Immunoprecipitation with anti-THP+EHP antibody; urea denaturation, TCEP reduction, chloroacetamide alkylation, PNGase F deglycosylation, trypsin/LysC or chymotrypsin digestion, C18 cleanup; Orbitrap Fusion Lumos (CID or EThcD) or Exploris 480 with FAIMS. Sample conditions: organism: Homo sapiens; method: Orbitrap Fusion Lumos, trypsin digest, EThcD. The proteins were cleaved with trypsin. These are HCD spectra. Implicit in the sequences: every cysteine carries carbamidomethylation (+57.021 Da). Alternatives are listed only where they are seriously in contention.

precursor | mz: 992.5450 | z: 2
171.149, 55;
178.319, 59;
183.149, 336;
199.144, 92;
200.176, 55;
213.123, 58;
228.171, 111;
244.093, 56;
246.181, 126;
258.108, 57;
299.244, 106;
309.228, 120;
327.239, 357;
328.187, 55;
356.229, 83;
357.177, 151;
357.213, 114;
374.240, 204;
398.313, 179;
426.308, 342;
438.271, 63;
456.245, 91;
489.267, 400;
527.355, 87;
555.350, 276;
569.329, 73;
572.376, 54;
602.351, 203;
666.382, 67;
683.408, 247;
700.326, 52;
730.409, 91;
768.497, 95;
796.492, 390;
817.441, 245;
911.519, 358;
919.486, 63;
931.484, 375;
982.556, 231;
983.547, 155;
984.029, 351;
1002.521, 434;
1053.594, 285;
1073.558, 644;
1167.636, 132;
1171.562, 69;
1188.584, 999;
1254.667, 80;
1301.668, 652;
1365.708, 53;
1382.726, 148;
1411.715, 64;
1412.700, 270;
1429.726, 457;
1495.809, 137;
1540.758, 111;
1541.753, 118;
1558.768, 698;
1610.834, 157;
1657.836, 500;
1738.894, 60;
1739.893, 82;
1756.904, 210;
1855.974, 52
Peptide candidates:
- KVVVEQLDAANSQIDQVK (99%)
Formula: C85H146N24O30
Precursor mass error: +5.9 ppm
Cleavages seen: 17 of 17
Order not fixed by the main ion series: none
Labelled peaks: 171.149 int VV-CO | 199.144 int VV | 200.176 a2 | 228.171 b2 | 244.093 int DQ | 246.181 y2 | 258.108 int EQ | 299.244 a3 | 309.228 b3-H2O | 327.239 b3 | 328.187 int VVE | 356.229 y3-H2O | 357.177 int VEQ | 357.213 y3-NH3 | 374.240 y3 | 398.313 a4 | 426.308 b4 | 456.245 int VVEQ | 489.267 y4 | 527.355 a5 | 555.350 b5 | 602.351 y5 | 666.382 b6-NH3 | 683.408 b6 | 730.409 y6 | 768.497 a7 | 796.492 b7 | 817.441 y7 | 911.519 b8 | 919.486 b17 2+ | 931.484 y8 | 982.556 b9 | 984.029 prec-NH3 2+ | 1002.521 y9 | 1053.594 b10 | 1073.558 y10 | 1167.636 b11 | 1171.562 y11-NH3 | 1188.584 y11 | 1254.667 b12 | 1301.668 y12 | 1365.708 b13-NH3 | 1382.726 b13 | 1411.715 y13-H2O | 1412.700 y13-NH3 | 1429.726 y13 | 1495.809 b14 | 1540.758 y14-H2O | 1541.753 y14-NH3 | 1558.768 y14 | 1610.834 b15 | 1657.836 y15 | 1738.894 b16 | 1739.893 y16-NH3 | 1756.904 y16 | 1855.974 y17